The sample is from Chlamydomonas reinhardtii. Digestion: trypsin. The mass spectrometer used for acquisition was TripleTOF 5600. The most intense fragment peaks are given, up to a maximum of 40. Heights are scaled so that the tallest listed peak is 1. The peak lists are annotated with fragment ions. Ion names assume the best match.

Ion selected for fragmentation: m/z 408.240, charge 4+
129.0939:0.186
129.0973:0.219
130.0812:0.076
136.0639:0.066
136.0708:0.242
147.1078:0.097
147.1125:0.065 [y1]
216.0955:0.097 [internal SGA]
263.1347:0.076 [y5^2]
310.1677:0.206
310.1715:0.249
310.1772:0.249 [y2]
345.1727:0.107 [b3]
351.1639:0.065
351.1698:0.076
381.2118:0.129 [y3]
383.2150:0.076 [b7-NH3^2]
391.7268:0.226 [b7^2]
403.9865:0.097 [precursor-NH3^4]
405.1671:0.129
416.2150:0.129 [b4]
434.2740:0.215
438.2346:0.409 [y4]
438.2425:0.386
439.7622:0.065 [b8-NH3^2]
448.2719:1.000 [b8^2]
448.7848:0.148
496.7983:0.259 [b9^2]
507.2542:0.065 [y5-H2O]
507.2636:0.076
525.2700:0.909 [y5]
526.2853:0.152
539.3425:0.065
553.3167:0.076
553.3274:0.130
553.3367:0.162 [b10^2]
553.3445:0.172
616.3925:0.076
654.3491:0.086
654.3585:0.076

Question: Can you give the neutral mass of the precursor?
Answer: Subtract 1.00728 from the m/z and multiply the result by 4: 1628.931 Da.

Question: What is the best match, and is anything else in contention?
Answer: KTDAPLRLPISGAYK
Confidence: very high, 99%

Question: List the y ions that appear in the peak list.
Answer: y1, y2, y3, y4 and y5.